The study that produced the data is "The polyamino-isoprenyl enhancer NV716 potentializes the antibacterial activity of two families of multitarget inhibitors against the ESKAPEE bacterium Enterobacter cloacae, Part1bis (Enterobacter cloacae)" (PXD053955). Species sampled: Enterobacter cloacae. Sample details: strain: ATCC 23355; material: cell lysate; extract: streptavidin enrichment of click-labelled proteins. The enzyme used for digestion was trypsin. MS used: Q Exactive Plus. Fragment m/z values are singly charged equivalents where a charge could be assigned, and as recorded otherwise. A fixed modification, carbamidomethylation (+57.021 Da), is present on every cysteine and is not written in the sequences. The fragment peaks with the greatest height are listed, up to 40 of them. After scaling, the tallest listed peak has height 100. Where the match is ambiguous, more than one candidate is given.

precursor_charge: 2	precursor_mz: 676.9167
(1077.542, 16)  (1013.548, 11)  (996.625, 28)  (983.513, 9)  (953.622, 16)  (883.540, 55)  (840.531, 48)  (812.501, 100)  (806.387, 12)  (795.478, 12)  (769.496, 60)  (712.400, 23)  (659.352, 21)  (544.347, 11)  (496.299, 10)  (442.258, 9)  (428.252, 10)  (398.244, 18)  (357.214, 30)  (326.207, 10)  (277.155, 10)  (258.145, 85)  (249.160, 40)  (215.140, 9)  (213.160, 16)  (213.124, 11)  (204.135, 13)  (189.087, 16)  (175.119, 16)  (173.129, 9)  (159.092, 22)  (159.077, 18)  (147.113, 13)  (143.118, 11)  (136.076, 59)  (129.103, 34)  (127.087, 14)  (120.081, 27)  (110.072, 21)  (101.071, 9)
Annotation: 147.113 (y1+), 204.135 (y2+), 544.347 (y6+), 812.501 (y8+), 883.540 (y9+), 996.625 (y10+), 159.077 (b2+), 258.145 (b3+), 357.214 (b4+), 129.103 (y1-H2O+), 795.478 (y8-NH3+), 398.244 (y8-NH3++)
Possible peptides:
- TGVVLAPK(+43.01)GGILGK | 0.90
Modified residues: carbamylation on K8
Formula: C61H109N17O17
Theoretical neutral mass: 1351.8187 Da
Error: +0.1 ppm
Matched intensity: 43%
Bonds covered: 8 of 13